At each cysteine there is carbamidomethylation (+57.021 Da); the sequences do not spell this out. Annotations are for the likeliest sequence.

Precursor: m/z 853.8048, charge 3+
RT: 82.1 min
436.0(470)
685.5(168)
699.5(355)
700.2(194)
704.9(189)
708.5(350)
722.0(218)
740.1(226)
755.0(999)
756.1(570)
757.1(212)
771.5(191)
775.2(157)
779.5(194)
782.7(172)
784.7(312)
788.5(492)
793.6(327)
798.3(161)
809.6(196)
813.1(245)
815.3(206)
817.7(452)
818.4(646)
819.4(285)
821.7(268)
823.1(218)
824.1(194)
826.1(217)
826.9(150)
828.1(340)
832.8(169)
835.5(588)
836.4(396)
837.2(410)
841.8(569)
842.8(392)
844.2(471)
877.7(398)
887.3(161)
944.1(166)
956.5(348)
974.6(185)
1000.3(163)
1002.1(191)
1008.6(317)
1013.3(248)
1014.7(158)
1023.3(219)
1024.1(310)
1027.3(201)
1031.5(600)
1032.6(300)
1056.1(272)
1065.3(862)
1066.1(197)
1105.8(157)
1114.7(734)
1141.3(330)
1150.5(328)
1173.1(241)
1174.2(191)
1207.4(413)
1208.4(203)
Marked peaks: 788.5 -> y7+; 887.3 -> y8+; 974.6 -> y9+; 1031.5 -> y10+; 708.5 -> b13++; 793.6 -> b15++; 837.2 -> b16++; 1008.6 -> b19++; 1065.3 -> b20++; 1114.7 -> b21++; 1150.5 -> b22++; 1207.4 -> b23++; 1056.1 -> b20-H2O++; 1105.8 -> b21-H2O++; 944.1 -> b18++ or y18-H2O++; 1032.6 -> y10+ M+1
Best match: IADELLVHPVQVTIGSVDELVANK
Estimated confidence: high
Modifications: none | Share of listed intensity explained: 30% | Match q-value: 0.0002 | Observed mass: 2558.393 Da | Residues the ladder does not order: I1-T13, D18-E19

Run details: Peptides were generated by digestion with trypsin. Fragmentation technique: CID. Fragment m/z values are accurate only to about 0.5.